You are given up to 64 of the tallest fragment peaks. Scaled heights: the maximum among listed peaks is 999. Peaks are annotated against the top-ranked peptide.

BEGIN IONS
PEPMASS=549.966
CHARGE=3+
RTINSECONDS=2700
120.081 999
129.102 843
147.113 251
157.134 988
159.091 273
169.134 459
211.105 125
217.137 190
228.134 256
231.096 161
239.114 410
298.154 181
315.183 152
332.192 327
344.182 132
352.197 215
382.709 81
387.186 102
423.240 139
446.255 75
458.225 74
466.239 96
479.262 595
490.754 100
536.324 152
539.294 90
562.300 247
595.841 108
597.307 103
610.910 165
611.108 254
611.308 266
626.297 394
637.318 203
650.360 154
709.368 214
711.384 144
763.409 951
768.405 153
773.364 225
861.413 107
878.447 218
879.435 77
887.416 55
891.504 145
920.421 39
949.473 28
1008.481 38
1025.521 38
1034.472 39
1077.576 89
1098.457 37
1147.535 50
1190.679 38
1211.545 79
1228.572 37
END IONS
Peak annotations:
120.081,imm(F)
763.409,y6
129.102,y1-18
159.091,imm(W)
228.134,b2
147.113,y1
891.504,y7
344.182,int(TEL)
211.105,b2-17
595.841,y9^2
539.294,y8^2
1077.576,y8
446.255,y7^2
458.225,b4
1190.679,y9
Matches:
1) LNTELWKPESFRK (prob. 99%)
Theoretical neutral mass: 1646.8780 Da
Cleavages seen: 6 of 12
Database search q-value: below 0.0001
Protein: Lysine-specific demethylase 3A (Kdm3a, Q6PCM1)
Species: Mus musculus
Another precursor seems to contribute: AITHLNNNFM[+15.9949]FGQK, 3+, precursor 550.94. Ions: y3 332.192, y4 479.262, y5 626.297, b6 650.360, y6 773.364, b8 878.447, b9 1025.521, y10 1228.572

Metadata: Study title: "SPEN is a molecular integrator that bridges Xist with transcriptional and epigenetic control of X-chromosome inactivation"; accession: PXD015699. Sampled organism(s): Mus musculus. Recorded for this sample: material: nuclear extract; extract: GFP-trap immunoprecipitate. Proteins were subjected to digestion with trypsin. Mass spectrometer Q Exactive HF-X, fragmentation HCD.